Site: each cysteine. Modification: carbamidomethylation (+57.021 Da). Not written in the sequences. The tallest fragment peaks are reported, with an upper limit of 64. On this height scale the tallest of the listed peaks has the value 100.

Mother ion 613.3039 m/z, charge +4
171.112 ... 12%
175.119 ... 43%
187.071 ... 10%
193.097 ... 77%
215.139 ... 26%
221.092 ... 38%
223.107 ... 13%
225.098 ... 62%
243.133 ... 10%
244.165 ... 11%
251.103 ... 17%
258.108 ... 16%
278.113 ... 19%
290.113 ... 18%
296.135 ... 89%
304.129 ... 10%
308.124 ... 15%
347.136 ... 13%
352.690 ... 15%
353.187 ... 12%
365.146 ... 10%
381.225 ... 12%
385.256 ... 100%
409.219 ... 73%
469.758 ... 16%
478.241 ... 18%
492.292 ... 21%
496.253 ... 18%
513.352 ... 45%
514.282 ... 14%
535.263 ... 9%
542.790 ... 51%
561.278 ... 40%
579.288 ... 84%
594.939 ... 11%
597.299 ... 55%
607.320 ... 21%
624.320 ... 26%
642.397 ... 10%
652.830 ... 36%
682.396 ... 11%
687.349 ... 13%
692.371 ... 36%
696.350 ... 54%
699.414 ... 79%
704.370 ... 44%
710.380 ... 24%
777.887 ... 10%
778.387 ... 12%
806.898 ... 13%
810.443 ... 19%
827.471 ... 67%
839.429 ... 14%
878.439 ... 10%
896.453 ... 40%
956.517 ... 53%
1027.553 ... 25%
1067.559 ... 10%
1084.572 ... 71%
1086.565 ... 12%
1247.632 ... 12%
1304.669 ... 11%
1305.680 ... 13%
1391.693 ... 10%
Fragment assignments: y1+ +R at 175.119, y3+ +PL at 385.256, y4+ +K at 513.352, y5+ +E at 642.397, y6+ +G at 699.414, y7+ +Q at 827.471, y8+ +E at 956.517, y9+ +A at 1027.553, y9++ at 514.282, y10+ +G at 1084.572, y10++ at 542.790, y11+ +Y at 1247.632, y11++ at 624.320, y12+ +G at 1304.669, y12++ at 652.830, y13+ +S at 1391.693, y13++ at 696.350, y14++ +Y at 777.887, b2+ +SH at 225.098, b3+ +A at 296.135, b4+ +L at 409.219, b5+ +S at 496.253, b6+ +T at 597.299, b7+ +I at 710.380, b8+ +E at 839.429, b9+ +G at 896.453, y6-NH3+ at 682.396, y7-NH3+ at 810.443, y8-H2O++ at 469.758, y10-NH3+ at 1067.559, y13-H2O++ at 687.349, b5-H2O+ at 478.241, b6-H2O+ at 579.288, b7-H2O+ at 692.371, b9-H2O+ at 878.439, a4+ at 381.225, internal EG at 187.071, internal GY-CO at 193.097, internal TI at 215.139, internal GY at 221.092, internal YS-CO at 223.107, internal IE at 243.133, internal YS at 251.103, internal EQ at 258.108, internal GYG at 278.113, internal GYS-H2O at 290.113, internal GYS at 308.124, internal GYSG at 365.146, y14++ iso1 at 778.387, y12+ iso1 at 1305.680
Rank 1: SHALSTIEGYSGYGAEQGEKPLR
Conf.: almost certain
Modified residues: none | Formula: C106H164N30O37 | Theoretical neutral mass: 2449.1874 Da | Mass error: -0.4 ppm | Explained intensity: 87% | Bonds covered: 20 of 22 | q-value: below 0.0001 | Neutral mass: 2449.186 Da

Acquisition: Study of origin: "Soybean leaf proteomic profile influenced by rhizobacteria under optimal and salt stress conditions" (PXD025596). The sample is from Glycine max. Proteins were cut into peptides with trypsin. Instrument for these spectra: Q Exactive HF.